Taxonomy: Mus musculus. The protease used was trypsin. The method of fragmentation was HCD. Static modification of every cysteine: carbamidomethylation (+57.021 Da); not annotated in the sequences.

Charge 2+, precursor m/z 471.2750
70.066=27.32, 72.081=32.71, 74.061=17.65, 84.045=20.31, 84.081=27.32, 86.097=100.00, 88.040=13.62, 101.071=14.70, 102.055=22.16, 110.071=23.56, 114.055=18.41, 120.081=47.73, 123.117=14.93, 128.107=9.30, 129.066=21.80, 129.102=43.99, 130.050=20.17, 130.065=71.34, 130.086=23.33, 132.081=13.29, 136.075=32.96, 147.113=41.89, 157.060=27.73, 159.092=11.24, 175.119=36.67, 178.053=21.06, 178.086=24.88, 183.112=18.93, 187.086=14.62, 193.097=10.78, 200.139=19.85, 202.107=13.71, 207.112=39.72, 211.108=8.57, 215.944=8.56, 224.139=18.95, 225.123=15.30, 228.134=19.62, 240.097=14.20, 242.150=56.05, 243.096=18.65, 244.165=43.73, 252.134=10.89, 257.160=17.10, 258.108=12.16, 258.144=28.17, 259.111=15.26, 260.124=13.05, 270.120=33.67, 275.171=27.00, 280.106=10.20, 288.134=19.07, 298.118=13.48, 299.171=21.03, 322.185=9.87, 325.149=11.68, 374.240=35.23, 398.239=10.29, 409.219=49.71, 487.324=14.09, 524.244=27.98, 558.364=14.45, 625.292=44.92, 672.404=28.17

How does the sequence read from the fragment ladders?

The precursor ion (m/z 471.2750, charge 2+) has a neutral mass of 940.535 Da.

In the y series, reading runs from the C-terminus and begins at water plus a proton (19.018):
y1 147.113: +128.095 = K
y2 275.171: +128.058 = Q
y3 374.240: +99.069 = V
y4 487.324: +113.084 = L/I
y5 558.364: +71.040 = A
y6 672.404: +114.040 = N
Step from the final y ion to the whole peptide (MH+): 269.14 = an unresolved gap

From these steps alone: [gap 269.14]NALVQK. L = Leu or Ile.

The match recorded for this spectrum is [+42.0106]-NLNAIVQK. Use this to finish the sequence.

269.14 = [+42.0106]-NL (calculated 269.138)
The whole peptide comes to 940.534 Da, against 940.535 measured.

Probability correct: 90%
Fragment ions:
immonium V	72.08
immonium Q-NH3	84.05
immonium K-NH3	84.08
immonium L/I	86.10
immonium Q	101.07
a1+	129.07
y1-H2O+	129.10
y1-NH3+	130.09
y1+	147.11
b1+	157.06
a2+	242.15
y4++	244.17
b2-H2O+	252.13
y2-H2O+	257.16
y2-NH3+	258.14
y2+	275.17
internal LNA	299.17
y3+	374.24
internal NAIV	398.24
y4+	487.32
y5+	558.36
y6+	672.40